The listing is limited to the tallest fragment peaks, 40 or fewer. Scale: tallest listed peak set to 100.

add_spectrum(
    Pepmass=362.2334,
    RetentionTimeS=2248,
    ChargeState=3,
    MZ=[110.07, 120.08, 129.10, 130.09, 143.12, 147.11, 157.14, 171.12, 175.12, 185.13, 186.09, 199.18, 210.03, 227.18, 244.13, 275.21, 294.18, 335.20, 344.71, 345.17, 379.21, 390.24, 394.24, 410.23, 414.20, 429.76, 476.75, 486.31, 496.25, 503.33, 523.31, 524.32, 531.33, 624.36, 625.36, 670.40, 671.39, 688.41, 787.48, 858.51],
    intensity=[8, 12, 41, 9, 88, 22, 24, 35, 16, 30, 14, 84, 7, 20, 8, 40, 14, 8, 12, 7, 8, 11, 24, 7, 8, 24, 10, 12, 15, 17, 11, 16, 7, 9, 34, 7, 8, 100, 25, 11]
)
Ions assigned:
y(1): 147.11
y(2): 275.21
y(3): 390.24
y(4): 503.33
y(6): 688.41
y(6)^2+: 344.71
y(7): 787.48
y(7)^2+: 394.24
y(8): 858.51
y(8)^2+: 429.76
y(9)^2+: 486.31
b(2): 227.18
y(1)-H2O: 129.10
y(1)-NH3: 130.09
y(6)-H2O: 670.40
y(6)-NH3: 671.39
a(2): 199.18
internal AV-CO: 143.12
internal LA-CO: 157.14
internal AV: 171.12
internal LA: 185.13
internal GQ: 186.09
internal DK: 244.13
internal GQLD: 414.20
Candidate: ILAVGQLDKK
How sure: 99%
Precursor error: +12.1 ppm
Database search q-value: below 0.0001
Protein: Large ribosomal subunit protein uL15 (rplO, A0AB35G061)
Observed mass: 1083.678 Da

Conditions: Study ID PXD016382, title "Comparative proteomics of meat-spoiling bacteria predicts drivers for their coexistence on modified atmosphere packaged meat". Recorded for this sample: material: bacterial cells; medium: meat simulation medium; time: exponential growth phase. The proteins underwent trypsin digestion. Mass spectrometer Q Exactive HF-X, fragmentation HCD.